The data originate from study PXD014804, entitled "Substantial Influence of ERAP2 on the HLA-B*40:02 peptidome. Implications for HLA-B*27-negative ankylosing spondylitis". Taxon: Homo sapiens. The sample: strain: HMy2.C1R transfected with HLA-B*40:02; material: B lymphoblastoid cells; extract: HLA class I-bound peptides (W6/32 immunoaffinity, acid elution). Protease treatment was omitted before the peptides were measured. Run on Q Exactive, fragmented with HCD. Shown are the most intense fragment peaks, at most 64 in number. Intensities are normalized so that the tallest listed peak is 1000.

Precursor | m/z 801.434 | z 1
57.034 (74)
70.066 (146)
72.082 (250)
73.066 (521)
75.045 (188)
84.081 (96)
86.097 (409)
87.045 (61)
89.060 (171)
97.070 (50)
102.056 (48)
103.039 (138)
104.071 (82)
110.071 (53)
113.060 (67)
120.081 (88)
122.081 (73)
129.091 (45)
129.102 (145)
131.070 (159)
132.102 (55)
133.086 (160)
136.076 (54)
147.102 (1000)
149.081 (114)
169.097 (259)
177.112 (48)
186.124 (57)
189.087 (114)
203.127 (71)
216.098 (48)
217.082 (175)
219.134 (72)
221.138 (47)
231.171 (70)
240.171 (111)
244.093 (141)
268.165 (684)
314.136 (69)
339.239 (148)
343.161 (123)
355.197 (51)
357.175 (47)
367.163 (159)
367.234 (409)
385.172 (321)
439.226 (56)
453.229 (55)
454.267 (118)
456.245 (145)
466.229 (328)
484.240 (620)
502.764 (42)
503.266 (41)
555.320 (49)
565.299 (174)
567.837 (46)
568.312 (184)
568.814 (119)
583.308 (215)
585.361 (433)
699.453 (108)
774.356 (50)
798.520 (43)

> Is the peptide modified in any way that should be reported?
None.

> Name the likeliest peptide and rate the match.
1. SEPAVVSL | 99%

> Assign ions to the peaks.
70.066  P immonium
72.082  V immonium
86.097  L/I immonium
102.056  E immonium
132.102  y1
189.087  a2
217.082  b2
219.134  y2
268.165  internal PAV
314.136  b3
357.175  a4
367.163  b4-H2O
367.234  internal PAVV
385.172  b4
454.267  internal PAVVS
456.245  a5
466.229  b5-H2O
484.240  b5
565.299  b6-H2O
583.308  b6
585.361  y6

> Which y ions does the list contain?
y1, y2 and y6.

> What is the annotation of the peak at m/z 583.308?
At m/z 583.308: b6, corresponding to the first 6 residues (SEPAVV), charge 1+.